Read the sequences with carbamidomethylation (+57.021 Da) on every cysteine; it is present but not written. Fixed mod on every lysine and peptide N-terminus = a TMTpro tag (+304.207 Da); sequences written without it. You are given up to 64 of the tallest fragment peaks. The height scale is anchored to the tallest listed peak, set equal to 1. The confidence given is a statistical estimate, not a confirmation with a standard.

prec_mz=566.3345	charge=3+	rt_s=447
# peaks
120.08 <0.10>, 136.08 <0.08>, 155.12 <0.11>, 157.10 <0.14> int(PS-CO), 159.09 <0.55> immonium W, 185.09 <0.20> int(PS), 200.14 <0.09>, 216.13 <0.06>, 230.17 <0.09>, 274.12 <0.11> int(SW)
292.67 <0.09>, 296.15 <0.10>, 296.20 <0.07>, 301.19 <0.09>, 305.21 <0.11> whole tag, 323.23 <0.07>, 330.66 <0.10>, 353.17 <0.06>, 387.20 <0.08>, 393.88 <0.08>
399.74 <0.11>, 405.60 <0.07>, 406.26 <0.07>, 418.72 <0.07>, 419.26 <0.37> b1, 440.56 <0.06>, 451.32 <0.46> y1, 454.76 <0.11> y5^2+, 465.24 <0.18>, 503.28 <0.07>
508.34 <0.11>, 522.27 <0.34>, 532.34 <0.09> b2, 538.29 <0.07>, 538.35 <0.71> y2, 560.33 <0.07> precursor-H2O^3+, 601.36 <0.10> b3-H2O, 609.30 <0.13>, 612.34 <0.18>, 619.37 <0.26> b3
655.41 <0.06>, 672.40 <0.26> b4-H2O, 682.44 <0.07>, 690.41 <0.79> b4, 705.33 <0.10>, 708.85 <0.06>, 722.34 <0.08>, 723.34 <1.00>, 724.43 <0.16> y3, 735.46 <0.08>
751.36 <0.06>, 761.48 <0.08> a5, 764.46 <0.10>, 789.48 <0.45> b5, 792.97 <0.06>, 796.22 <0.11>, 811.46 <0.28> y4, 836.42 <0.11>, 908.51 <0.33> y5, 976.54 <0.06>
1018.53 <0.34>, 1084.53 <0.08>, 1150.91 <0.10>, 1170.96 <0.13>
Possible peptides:
  NISAVPSWSK	high, 99%
Modifications: only the fixed ones; Chemical formula: C65[13C]14H127N15[15N]4O21; Theoretical neutral mass: 1695.9805 Da; Mass error: +0.7 ppm; Intensity explained: 51%; Protein's organism: Homo sapiens; Peptide ends: one end was not made by the enzyme; Order not fixed by the main ion series: none

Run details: The biological material was derived from Homo sapiens. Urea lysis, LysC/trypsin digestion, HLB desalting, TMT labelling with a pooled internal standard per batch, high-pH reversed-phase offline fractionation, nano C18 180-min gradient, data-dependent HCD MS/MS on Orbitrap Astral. Sample conditions: run type: fraction series; material: spinal cord tissue; extract: high-pH reversed-phase peptide fraction; fraction: 23. Digest: trypsin. For these measurements the instrument was Orbitrap Astral and fragmentation was done by HCD.